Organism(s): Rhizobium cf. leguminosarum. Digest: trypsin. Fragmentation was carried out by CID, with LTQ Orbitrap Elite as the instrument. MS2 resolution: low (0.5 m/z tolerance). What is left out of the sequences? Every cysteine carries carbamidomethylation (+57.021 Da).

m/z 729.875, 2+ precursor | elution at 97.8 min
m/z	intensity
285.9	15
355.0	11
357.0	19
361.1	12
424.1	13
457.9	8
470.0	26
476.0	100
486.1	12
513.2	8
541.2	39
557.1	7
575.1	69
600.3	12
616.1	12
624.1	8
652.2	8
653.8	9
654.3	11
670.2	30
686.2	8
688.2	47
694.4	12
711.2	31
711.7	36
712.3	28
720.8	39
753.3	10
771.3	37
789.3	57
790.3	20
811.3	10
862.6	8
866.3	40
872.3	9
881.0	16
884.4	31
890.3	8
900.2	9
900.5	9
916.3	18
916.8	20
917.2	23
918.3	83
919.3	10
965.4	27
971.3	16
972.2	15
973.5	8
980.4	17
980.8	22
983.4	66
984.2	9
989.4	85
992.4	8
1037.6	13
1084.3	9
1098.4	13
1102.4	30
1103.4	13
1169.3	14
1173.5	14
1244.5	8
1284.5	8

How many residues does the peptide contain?
14 residues in total.

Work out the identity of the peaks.
476.0 -> y4; 989.4 -> y9; 918.3 -> y8; 575.1 -> y5; 983.4 -> b10; 789.3 -> y7; 688.2 -> y6; 866.3 -> b9-H2O; 541.2 -> b6; 720.8 -> parent-H2O²⁺; 771.3 -> b8; 884.4 -> b9; 670.2 -> b7; 1102.4 -> y10; 965.4 -> b10-H2O; 470.0 -> b5; 790.3 -> y7 iso1; 357.0 -> b4; 1173.5 -> y11; 1098.4 -> b11; 1103.4 -> y10 iso1; 361.1 -> y3; 753.3 -> b8-H2O; 919.3 -> y8 iso1; 984.2 -> b10 iso1; 1244.5 -> y12; 1284.5 -> b13; 513.2 -> a6; 652.2 -> b7-H2O; 557.1 -> y5-H2O

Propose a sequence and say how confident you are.
1) DVAALAETIVDADR (secure)

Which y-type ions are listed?
y3, y4, y5, y6, y7, y8, y9, y10, y11 and y12.

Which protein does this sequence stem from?
2-octaprenyl-6-methoxyphenyl hydroxylase (CUJ84_Chr004566, A0A2K9Z9Z6, Rhizobium leguminosarum), residues 306 to 319; the same sequence is also encoded elsewhere (other genes: 6).

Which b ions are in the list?
b4, b5, b6, b7, b8, b9, b10, b11 and b13.

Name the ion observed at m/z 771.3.
The peak at m/z 771.3 comes from b8, that is, the first 8 residues (DVAALAET), charge 1+.